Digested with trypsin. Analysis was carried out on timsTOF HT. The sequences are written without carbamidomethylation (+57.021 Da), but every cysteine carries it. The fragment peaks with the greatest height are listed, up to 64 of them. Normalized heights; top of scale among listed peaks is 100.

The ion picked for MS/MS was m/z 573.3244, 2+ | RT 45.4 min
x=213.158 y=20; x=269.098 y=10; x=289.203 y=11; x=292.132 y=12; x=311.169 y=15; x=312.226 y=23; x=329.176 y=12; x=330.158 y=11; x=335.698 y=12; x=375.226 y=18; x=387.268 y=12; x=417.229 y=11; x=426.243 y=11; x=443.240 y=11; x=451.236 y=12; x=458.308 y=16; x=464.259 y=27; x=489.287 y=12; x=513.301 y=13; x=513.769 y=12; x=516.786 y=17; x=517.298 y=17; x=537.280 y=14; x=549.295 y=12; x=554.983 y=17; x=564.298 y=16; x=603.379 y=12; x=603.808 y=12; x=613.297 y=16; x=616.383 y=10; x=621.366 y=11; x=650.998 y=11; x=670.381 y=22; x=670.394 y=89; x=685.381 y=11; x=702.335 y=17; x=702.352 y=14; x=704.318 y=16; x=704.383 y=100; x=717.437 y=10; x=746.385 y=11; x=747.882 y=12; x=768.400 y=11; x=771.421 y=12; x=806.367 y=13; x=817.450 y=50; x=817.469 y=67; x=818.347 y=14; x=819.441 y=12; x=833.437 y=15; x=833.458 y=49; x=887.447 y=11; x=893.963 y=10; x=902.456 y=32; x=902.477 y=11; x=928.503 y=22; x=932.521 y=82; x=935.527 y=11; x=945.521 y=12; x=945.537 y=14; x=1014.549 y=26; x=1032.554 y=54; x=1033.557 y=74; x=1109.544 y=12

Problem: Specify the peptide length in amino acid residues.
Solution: It contains 10 residues.

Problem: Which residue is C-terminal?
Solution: Lysine, written K.

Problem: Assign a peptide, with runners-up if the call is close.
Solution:
#1 ISQLSELLDK (99%)

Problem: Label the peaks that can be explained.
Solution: b3-H2O at 311.169, b3 at 329.176, y3 at 375.226, y8-H2O++ at 464.259, y9++ at 516.786, y6 at 704.383, b7 at 771.421, y7 at 817.469, y8-NH3 at 928.503, y8 at 945.521, y9-H2O at 1014.549, y9 at 1032.554